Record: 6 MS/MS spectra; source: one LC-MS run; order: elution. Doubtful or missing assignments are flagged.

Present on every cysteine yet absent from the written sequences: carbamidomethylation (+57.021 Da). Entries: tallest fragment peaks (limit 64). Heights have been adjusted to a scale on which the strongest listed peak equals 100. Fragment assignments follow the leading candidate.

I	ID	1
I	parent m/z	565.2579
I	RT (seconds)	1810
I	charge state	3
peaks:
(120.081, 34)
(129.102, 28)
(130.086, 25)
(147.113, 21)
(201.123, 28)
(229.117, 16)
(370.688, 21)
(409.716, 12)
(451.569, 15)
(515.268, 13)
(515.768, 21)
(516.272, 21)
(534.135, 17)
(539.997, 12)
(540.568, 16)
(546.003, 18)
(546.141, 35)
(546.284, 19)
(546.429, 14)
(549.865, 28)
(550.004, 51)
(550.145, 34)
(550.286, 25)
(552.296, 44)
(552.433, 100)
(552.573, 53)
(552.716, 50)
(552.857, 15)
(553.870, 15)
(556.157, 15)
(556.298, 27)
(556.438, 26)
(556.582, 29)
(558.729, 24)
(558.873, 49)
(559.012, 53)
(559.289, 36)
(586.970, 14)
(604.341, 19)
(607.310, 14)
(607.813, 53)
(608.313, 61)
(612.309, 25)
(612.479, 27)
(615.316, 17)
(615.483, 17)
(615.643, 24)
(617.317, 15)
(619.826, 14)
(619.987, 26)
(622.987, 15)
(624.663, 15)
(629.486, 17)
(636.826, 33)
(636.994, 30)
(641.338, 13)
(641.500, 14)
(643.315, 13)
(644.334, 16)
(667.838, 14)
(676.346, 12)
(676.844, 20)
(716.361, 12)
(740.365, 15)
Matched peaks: none
Top hit: no confident match

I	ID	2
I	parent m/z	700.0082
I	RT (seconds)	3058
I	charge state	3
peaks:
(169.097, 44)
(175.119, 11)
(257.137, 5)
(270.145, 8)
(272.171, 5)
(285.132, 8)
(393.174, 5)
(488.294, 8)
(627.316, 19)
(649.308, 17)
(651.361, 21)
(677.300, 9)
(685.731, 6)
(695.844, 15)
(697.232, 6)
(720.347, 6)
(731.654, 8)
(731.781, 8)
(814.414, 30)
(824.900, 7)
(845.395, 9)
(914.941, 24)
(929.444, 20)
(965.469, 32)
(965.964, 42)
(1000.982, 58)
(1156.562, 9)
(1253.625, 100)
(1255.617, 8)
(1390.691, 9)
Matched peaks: y1 +R = 175.119, y3 +K(+114.04)A = 488.294, y4 +Y = 651.361, y5 +Y = 814.414, y6 +D = 929.444, y8 +NL = 1156.562, y9 +P = 1253.625, y9(2+) = 627.316, y10 +H = 1390.691, y10(2+) = 695.844, y13(2+) +YQF = 914.941, y14(2+) +T = 965.469, y15(2+) +A = 1000.982, b2 +PA = 169.097, b3 +T = 270.145, b7 = 845.395, y12-17(2+) = 824.900, int(FH-28) = 257.137, int(FH) = 285.132, int(TYQ) = 393.174, y14(2+) M+1 = 965.964
Top hit: PATYQFHPNLDYYK(+114.04)AR
How sure: 99%
Calculated monoisotopic mass: 2097.0068 Da

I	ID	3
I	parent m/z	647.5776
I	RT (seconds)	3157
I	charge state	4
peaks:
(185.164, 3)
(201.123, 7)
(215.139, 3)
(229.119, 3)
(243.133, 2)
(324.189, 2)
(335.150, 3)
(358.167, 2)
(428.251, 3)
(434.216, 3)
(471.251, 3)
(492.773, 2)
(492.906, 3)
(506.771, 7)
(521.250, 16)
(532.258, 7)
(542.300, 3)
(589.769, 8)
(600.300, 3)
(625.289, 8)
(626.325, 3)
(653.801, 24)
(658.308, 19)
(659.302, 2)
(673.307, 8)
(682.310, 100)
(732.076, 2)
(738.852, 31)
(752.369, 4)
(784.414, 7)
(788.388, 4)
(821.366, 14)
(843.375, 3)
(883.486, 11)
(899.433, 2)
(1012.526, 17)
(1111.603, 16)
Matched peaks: y2 +CR = 335.150, y3 +V = 434.216, y4 +S = 521.250, y5 +H = 658.308, y6 +Y = 821.366, y7(2+) +K(+114.04) = 532.258, y8(2+) +D = 589.769, y9(2+) +A = 625.289, y10(2+) +G = 653.801, y11(2+) +G = 682.310, y12(2+) +I = 738.852, y12(3+) = 492.906, y13(2+) +V = 788.388, b6 = 784.414, b7 +V = 883.486, b8 +E = 1012.526, b8(2+) = 506.771, b9 +V = 1111.603, y11-18(2+) = 673.307, int(EV-28) = 201.123, int(LE-28) = 215.139, int(EV) = 229.119, int(LE) = 243.133, int(EK(+114.04)EV) = 600.300
Top hit: LGLEK(+114.04)EVEVIGGADK(+114.04)YHSVCR
How sure: 55%

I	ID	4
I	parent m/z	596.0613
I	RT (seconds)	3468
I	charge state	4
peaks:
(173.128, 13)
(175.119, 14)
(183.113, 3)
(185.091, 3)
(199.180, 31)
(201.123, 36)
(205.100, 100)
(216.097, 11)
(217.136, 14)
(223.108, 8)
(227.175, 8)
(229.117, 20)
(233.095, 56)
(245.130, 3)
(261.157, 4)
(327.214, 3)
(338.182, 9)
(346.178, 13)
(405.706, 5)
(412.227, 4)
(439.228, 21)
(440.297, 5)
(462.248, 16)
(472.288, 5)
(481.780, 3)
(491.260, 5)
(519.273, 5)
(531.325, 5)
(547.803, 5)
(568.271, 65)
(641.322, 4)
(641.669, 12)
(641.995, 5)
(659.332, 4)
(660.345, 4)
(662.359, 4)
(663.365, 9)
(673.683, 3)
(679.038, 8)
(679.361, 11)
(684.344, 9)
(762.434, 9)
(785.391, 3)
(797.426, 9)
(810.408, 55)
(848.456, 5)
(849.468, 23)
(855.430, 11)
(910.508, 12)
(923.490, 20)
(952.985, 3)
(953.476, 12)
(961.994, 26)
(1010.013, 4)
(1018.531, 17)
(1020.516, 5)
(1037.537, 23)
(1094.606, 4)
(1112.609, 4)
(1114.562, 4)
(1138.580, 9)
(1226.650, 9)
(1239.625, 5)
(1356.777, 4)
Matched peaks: y1 +R = 175.119, y2 +Y = 338.182, y3 +T = 439.228, y4 +E = 568.271, y5 +K(+114.04) = 810.408, y5(2+) = 405.706, y6 +L = 923.490, y6(2+) = 462.248, y7 +N = 1037.537, y7(2+) = 519.273, y8 +T = 1138.580, y9 +T = 1239.625, y13(2+) = 855.430, y15(2+) +GR = 961.994, y15(3+) = 641.669, y16(2+) +L = 1018.531, y16(3+) = 679.361, b2 +TM = 233.095, b3 +L = 346.178, y7-17 = 1020.516, y15-18(2+) = 952.985, y15-17(2+) = 953.476, y16-17(2+) = 1010.013, b8-17 = 849.468, a2 = 205.100, int(LL-28) = 199.180, int(TN) = 216.097, int(ML-28) = 217.136, int(LL) = 227.175, int(ML) = 245.130, int(LGR) = 327.214, int(LLGR) = 440.297
Top hit: TMLLGRPPFETTNLK(+114.04)ETYR
How sure: 99%
Calculated monoisotopic mass: 2380.2209 Da | Cleavage: one end was not made by the enzyme

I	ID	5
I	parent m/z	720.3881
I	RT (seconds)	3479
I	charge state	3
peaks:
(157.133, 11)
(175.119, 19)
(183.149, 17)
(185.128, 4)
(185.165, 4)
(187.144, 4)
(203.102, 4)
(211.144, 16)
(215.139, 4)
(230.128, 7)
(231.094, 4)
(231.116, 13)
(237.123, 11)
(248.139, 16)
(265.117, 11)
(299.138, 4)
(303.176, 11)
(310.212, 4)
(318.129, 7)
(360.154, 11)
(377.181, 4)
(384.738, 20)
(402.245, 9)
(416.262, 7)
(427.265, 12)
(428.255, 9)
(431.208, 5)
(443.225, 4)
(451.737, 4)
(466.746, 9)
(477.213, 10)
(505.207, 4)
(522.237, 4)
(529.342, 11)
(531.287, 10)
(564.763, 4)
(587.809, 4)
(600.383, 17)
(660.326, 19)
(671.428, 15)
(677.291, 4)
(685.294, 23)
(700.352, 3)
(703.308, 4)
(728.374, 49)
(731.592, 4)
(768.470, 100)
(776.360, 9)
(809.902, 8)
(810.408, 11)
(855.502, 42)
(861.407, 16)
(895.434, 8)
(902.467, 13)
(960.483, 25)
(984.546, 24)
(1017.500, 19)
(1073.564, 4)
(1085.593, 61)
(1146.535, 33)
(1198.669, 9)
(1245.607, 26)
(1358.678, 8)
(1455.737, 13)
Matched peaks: y1 +R = 175.119, y3 +QL = 416.262, y4 +L = 529.342, y5 +A = 600.383, y7 +PA = 768.470, y7(2+) = 384.738, y8 +S = 855.502, y8(2+) = 428.255, y9 +E = 984.546, y10 +T = 1085.593, y11 +I = 1198.669, b2 +AL = 185.128, b3 +K(+114.04) = 427.265, b7 = 861.407, b7(2+) = 431.208, b8 +V = 960.483, b9 +I = 1073.564, b10(2+) +T = 587.809, a2 = 157.133, int(IT-28) = 187.144, int(IT) = 215.139, int(TES) = 318.129, int(K(+114.04)EA) = 443.225
Top hit: ALK(+114.04)EASM(+15.99)VITESPAALQLR picked at isotope +1
How sure: 98%
Calculated monoisotopic mass: 2157.1464 Da

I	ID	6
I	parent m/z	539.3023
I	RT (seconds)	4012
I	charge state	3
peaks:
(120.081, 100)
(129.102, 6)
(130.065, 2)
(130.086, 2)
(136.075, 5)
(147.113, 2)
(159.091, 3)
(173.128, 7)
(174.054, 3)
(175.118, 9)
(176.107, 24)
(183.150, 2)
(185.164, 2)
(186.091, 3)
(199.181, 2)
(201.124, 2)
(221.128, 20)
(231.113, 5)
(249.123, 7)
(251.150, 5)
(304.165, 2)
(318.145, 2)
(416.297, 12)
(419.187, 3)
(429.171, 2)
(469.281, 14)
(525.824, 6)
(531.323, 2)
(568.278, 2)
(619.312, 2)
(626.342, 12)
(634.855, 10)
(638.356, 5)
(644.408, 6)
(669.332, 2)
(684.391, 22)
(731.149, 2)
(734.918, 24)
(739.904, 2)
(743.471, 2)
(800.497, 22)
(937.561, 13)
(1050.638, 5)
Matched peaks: y1 +R = 175.118, y3 +KL = 416.297, y4 +D = 531.323, y5 +L = 644.408, y6 +V = 743.471, y7 +G = 800.497, y8 +H = 937.561, y8(2+) = 469.281, y9 +L = 1050.638, y9(2+) = 525.824, y10(2+) +W(+31.99) = 634.855, y11(2+) +V = 684.391, y12(2+) +T = 734.918, b2 +FT = 249.123, y10-17(2+) = 626.342, b2-18 = 231.113, a2 = 221.128, int(TV-28) = 173.128, int(TV) = 201.124, int(LH) = 251.150, int(VW(+31.99)) = 318.145, immonium F = 120.081, immonium W = 159.091
Top hit: FTVW(+31.99)LHGVLDKLR
How sure: 90%
Calculated monoisotopic mass: 1614.8882 Da

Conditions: The biological source of the sample is Mus musculus. Sample details: material: macrophages; treatment: vehicle (PBS); extract: K-ε-GG ubiquitin remnant peptide enrichment. Peptides were generated by digestion with trypsin. Peptides were fragmented with HCD and the spectra were recorded on Q Exactive.